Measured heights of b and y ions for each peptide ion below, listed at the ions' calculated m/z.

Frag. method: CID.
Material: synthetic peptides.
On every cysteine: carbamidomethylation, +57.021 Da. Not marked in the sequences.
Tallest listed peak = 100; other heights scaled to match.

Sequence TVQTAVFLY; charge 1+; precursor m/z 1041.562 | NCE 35
940.514, 1 = y8
860.488, 100 = b8
841.445, 7 = y7
747.404, 38 = b7
713.387, 4 = y6
612.339, 2 = y5
600.335, 24 = b6
541.302, 1 = y4
501.267, 6 = b5
442.234, 1 = y3
430.230, 1 = b4
329.182, 1 = b3

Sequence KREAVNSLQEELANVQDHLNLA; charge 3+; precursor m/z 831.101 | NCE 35
1924.972, 1 = b17
1907.946, 1 = y17
1593.787, 1 = y14
1582.818, 1 = b14
1468.775, 1 = b13
1465.728, 3 = y13
1397.738, 1 = b12
1336.686, 5 = y12
1284.654, 3 = b11
1207.643, 8 = y11
1201.625, 1 = b21 2+
1182.101, 4 = y21 2+
1155.612, 3 = b10
1145.083, 100 = b20 2+
1104.051, 1 = y20 2+
1094.559, 30 = y10
1088.061, 58 = b19 2+
1039.529, 1 = y19 2+
1031.519, 20 = b18 2+
1026.569, 6 = b9
1023.522, 36 = y9
1004.011, 2 = y18 2+
962.990, 19 = b17 2+
954.477, 4 = y17 2+
909.479, 14 = y8
905.476, 28 = b16 2+
898.510, 10 = b8
897.455, 4 = y16 2+
853.939, 2 = y15 2+
841.447, 20 = b15 2+
810.410, 27 = y7
797.397, 4 = y14 2+
785.426, 5 = b7
734.891, 95 = b13 2+
733.368, 2 = y13 2+
699.373, 75 = b12 2+
698.394, 4 = b6
682.352, 12 = y6
668.846, 1 = y12 2+
642.831, 35 = b11 2+
604.325, 2 = y11 2+
584.352, 5 = b5
578.309, 17 = b10 2+
567.325, 6 = y5
547.783, 1 = y10 2+
513.788, 9 = b9 2+
512.265, 1 = y9 2+
485.283, 2 = b4
455.243, 1 = y8 2+
449.759, 3 = b8 2+
430.266, 1 = y4
414.246, 2 = b3
393.217, 1 = b7 2+
349.701, 1 = b6 2+
317.182, 2 = y3
285.203, 1 = b2
284.166, 1 = y5 2+
243.145, 1 = b4 2+

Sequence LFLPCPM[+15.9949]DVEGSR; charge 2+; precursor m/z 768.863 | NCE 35
1423.634, 1 = y12
1362.607, 1 = b12
1276.566, 1 = y11
1275.575, 1 = b11
1218.553, 1 = b10
1163.482, 29 = y10
1089.511, 1 = b9
1066.429, 2 = y9
990.442, 1 = b8
906.399, 15 = y8
875.415, 1 = b7
809.346, 1 = y7
728.380, 1 = b6
712.321, 1 = y12 2+
662.310, 1 = y6
638.787, 33 = y11 2+
631.327, 2 = b5
582.245, 100 = y10 2+
547.283, 3 = y5
533.718, 2 = y9 2+
471.297, 1 = b4
453.703, 1 = y8 2+
448.215, 1 = y4
405.177, 1 = y7 2+
374.244, 3 = b3
331.659, 1 = y6 2+
319.172, 1 = y3
262.151, 1 = y2
261.160, 5 = b2

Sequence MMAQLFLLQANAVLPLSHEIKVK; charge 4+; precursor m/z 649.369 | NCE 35
1333.820, 1 = y12
1175.145, 2 = b21 2+
1163.715, 1 = y10
1076.563, 3 = b9
1054.555, 7 = b19 2+
1050.631, 2 = y9
1010.601, 2 = y18 2+
953.578, 2 = y8
948.505, 8 = b8
937.067, 8 = y17 2+
880.525, 27 = y16 2+
840.494, 6 = y7
835.420, 34 = b7
823.983, 72 = y15 2+
821.810, 4 = y22 3+
816.788, 10 = b22 3+
759.954, 66 = y14 2+
754.451, 3 = y20 3+
753.462, 4 = y6
724.435, 68 = y13 2+
722.336, 25 = b6
711.765, 8 = y19 3+
674.070, 17 = y18 3+
667.414, 29 = y12 2+
631.895, 100 = y11 2+
625.047, 68 = y17 3+
616.403, 17 = y5
587.352, 51 = y16 3+
582.361, 23 = y10 2+
575.268, 20 = b5
549.658, 17 = y15 3+
525.819, 11 = y9 2+
506.972, 9 = y14 3+
487.360, 5 = y4
483.293, 5 = y13 3+
477.293, 2 = y8 2+
462.184, 7 = b4
445.278, 2 = y12 3+
388.576, 1 = y10 3+
377.235, 1 = y6 2+
374.276, 2 = y3
350.882, 1 = y9 3+
334.125, 2 = b3
318.531, 1 = y8 3+
263.088, 3 = b2
246.181, 1 = y2
244.184, 9 = y4 2+

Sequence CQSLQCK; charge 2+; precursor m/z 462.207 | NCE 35
777.302, 8 = b6
763.377, 4 = y6
635.318, 100 = y5
617.271, 12 = b5
548.286, 27 = y4
489.213, 4 = b4
435.202, 63 = y3
376.129, 10 = b3
307.143, 24 = y2
289.096, 54 = b2
147.113, 16 = y1

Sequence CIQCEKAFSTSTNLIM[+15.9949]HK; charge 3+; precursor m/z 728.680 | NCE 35
1527.657, 1 = b13
1312.566, 1 = b11
1294.646, 3 = y11
1225.534, 4 = b10
1147.578, 14 = y10
1124.486, 11 = b9
1060.546, 28 = y9
1037.454, 15 = b8
1019.463, 16 = b17 2+
1012.501, 4 = y17 2+
959.498, 15 = y8
955.959, 56 = y16 2+
891.929, 19 = y15 2+
890.386, 13 = b7
877.416, 6 = b15 2+
872.466, 22 = y7
820.874, 19 = b14 2+
819.349, 5 = b6
811.914, 17 = y14 2+
771.418, 28 = y6
764.332, 10 = b13 2+
747.393, 8 = y13 2+
707.310, 100 = b12 2+
691.254, 13 = b5
683.345, 17 = y12 2+
657.375, 16 = y5
656.787, 5 = b11 2+
647.827, 16 = y11 2+
613.271, 18 = b10 2+
574.292, 15 = y10 2+
562.747, 11 = b9 2+
562.211, 11 = b4
544.291, 29 = y4
530.776, 9 = y9 2+
519.231, 8 = b8 2+
480.253, 9 = y8 2+
445.697, 13 = b7 2+
436.737, 14 = y7 2+
431.207, 15 = y3
410.178, 2 = b6 2+
402.181, 10 = b3
386.213, 8 = y6 2+
329.191, 2 = y5 2+
284.172, 10 = y2
274.122, 10 = b2
216.107, 1 = y3 2+

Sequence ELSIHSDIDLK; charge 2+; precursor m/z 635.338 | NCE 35
1140.626, 1 = y10
1123.563, 17 = b10
1027.542, 27 = y9
1010.479, 100 = b9
940.510, 11 = y8
895.452, 18 = b8
827.426, 79 = y7
782.368, 18 = b7
690.367, 43 = y6
667.341, 13 = b6
603.335, 17 = y5
580.309, 20 = b5
570.817, 46 = y10 2+
562.285, 15 = b10 2+
514.275, 55 = y9 2+
505.743, 7 = b9 2+
488.308, 60 = y4
470.759, 10 = y8 2+
448.230, 6 = b8 2+
443.250, 3 = b4
414.217, 20 = y7 2+
375.224, 42 = y3
334.174, 1 = b6 2+
330.166, 7 = b3
302.171, 3 = y5 2+
260.197, 66 = y2
243.134, 5 = b2